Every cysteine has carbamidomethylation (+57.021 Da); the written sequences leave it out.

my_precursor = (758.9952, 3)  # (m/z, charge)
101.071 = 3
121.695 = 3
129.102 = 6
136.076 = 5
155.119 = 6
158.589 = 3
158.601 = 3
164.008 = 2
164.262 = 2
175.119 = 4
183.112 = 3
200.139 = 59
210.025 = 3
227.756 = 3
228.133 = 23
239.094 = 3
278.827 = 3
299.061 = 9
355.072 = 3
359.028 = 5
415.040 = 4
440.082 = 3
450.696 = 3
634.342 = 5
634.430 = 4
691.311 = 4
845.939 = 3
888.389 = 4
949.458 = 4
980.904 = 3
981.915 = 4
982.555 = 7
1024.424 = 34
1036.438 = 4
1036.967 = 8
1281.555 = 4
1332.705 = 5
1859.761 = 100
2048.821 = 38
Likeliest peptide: NISTPYSCAMHLSEWYCR (fairly confident, 90%)
Mods: only the fixed ones; Elemental formula: C98H143N27O30S3; Theoretical neutral mass: 2273.9656 Da; Backbone bonds with an ion: 5 of 17; Protein match: Large ribosomal subunit protein mL39 (MRPL39, Q9NYK5); Position in protein: 84-101; Protein's organism: Homo sapiens; Measured neutral mass: 2273.964 Da; Residues the ladder does not order: N1-I2, P5-A9, M10-C17
Peak assignments:
y1: 175.119
y9: 1281.555
y14: 1859.761
y15++: 980.904
y16++: 1024.424
b2: 228.133
a2: 200.139
Y immonium: 136.076

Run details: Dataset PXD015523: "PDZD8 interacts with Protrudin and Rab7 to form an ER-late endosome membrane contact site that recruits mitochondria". This one is from Homo sapiens. The sample: strain: HCT116; material: cells; treatment: DSP crosslinking; extract: immunoprecipitation, on-bead tryptic digest. The enzyme used for digestion was trypsin. The mass spectrometer was Q Exactive Plus. Charge deconvolution was applied to those fragments whose charge was readable.